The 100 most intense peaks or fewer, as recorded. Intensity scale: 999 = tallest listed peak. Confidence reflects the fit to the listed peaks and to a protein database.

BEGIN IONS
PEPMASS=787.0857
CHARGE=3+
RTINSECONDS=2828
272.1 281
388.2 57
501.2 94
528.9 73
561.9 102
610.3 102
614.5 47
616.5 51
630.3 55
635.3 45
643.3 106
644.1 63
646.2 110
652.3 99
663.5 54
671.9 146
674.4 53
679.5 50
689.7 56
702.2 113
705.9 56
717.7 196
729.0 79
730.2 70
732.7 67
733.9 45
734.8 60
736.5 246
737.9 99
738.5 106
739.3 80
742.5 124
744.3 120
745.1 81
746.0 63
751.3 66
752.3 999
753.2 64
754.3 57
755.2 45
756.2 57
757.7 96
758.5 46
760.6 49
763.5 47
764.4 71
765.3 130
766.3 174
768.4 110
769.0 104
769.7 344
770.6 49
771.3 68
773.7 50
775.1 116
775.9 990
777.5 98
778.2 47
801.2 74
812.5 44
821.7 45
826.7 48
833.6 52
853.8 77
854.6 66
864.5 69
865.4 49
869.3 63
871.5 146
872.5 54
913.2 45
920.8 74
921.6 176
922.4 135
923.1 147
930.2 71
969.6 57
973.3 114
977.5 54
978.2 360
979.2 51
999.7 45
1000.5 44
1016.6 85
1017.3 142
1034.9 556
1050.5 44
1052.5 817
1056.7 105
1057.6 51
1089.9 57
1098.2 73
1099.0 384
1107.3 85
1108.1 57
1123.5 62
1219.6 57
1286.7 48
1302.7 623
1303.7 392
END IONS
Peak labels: 388.2 (y3), 501.2 (y4), 561.9 (b10-H2O²⁺), 610.3 (y10²⁺), 614.5 (y5), 643.3 (b11-H2O²⁺ or y16-H2O³⁺), 646.2 (y11²⁺), 652.3 (b11²⁺), 671.9 (b12-H2O²⁺), 742.5 (y6), 764.4 (b7-H2O), 765.3 (b7-NH3), 871.5 (y7), 872.5 (y7 M+1), 973.3 (y16²⁺), 999.7 (y8), 1016.6 (y17²⁺), 1052.5 (y18²⁺ or b9-NH3), 1056.7 (y9), 1057.6 (y9 M+1), 1107.3 (b19²⁺ or y19-H2O²⁺), 1219.6 (y10)
Interpretation: QKASTHETWAYGKEQILLQK - very high, 99%
Modifications: none; Theoretical neutral mass: 2358.2332 Da; Precursor error: +0.9 ppm; Share of listed intensity explained: 21%; Cleavages seen: 11 of 19; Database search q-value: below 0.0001; Protein: Alpha-actinin-2 (Actn2, Q9JI91); Protein positions: 408-427; Organism: Mus musculus; Measured neutral mass: 2358.235 Da

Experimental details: Derived from Mus musculus. The sample: strain: C57BL/6J; material: soleus muscle; treatment: hypergravity. Protein cleavage by trypsin. Spectrometer: LTQ Orbitrap Elite. Fragments were measured at unit resolution, so match them within 0.5 m/z.